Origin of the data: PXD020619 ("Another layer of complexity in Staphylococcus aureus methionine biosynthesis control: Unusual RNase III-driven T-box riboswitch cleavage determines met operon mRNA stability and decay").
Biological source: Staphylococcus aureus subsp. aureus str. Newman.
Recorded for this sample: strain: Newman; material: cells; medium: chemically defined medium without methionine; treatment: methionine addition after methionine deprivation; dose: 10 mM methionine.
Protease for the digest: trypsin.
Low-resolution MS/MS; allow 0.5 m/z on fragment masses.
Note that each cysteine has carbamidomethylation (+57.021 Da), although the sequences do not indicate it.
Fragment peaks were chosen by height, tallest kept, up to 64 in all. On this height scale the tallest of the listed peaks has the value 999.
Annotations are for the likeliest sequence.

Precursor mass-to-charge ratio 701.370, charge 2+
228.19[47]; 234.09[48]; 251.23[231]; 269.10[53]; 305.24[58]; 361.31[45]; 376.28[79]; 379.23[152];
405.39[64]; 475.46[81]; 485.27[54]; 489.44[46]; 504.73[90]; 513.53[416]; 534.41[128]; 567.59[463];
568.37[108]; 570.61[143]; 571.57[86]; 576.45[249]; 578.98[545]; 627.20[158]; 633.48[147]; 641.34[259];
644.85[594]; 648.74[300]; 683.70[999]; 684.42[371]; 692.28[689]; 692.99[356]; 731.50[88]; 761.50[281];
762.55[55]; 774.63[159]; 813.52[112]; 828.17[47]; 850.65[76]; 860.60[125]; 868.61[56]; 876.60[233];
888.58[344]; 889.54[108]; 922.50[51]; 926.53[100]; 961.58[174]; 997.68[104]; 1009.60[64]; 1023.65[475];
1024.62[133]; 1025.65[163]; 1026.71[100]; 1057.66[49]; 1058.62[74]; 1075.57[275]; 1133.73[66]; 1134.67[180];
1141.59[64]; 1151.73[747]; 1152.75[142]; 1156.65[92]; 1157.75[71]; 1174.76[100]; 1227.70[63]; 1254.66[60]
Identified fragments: {"405.39": "y3+ +MVR", "534.41": "y4+ +E", "633.48": "y5+ +V", "761.50": "y6+ +K", "876.60": "y7+ +D", "1023.65": "y8+ +F", "1151.73": "y9+ +Q", "576.45": "y9++", "644.85": "y10++ +H", "251.23": "b2+ +LH", "379.23": "b3+ +Q", "641.34": "b5+ +FD", "868.61": "b7+ +KV", "997.68": "b8+ +E", "1227.70": "b10+ +MV", "1133.73": "y9-H2O+", "1134.67": "y9-NH3+", "361.31": "b3-H2O+", "850.65": "b7-H2O+", "692.28": "precursor-H2O++", "762.55": "y6+ isotope", "1024.62": "y8+ isotope", "1152.75": "y9+ isotope"}
Putative peptide: LHQFDKVEMVR
Match probability: 99%
Modified residues: none | Molecular formula: C62H100N18O17S | Calculated mass: 1400.7235 Da | Explained intensity: 43% | Bonds covered: 9 of 10 | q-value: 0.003 | From protein: Serine--tRNA ligase (serS, A6QD48) | Location: 278-288 | Taxon: Staphylococcus aureus | Order taken from the database: M9-V10